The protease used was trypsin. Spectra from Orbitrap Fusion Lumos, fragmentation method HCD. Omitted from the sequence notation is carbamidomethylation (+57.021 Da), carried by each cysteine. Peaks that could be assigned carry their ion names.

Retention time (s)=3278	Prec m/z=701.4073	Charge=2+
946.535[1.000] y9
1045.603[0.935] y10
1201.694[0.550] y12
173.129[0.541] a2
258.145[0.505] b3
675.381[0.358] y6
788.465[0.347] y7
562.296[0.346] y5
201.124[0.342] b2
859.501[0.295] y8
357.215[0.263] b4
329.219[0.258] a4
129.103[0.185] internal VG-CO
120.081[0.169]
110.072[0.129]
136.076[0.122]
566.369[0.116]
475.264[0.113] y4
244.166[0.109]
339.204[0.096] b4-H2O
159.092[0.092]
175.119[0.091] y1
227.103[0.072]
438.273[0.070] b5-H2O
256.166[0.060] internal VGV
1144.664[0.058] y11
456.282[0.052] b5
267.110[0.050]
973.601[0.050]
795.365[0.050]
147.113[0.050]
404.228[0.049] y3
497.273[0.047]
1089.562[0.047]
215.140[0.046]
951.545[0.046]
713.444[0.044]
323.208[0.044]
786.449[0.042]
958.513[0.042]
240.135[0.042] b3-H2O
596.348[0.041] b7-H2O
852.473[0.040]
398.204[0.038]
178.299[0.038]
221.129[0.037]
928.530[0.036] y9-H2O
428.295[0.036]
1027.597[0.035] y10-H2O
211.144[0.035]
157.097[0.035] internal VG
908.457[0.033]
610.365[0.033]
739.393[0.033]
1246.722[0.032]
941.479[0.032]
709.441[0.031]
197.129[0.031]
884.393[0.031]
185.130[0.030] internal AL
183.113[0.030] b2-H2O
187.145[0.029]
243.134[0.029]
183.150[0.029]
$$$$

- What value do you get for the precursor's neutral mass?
  The neutral mass is 1400.800 Da, from (m/z − 1.00728) × 2.

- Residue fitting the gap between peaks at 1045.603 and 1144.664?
  Spacing 99.061 -> valine (V), residue mass 99.068.

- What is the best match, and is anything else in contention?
  #1 TVGVVSALLSATQR 0.99

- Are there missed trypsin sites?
  Missed cleavages: none.

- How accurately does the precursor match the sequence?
  The theoretical value, m/z 701.4066, yields a relative error of +0.9 ppm.

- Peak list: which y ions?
  y1, y3, y4, y5, y6, y7, y8, y9, y10, y11 and y12.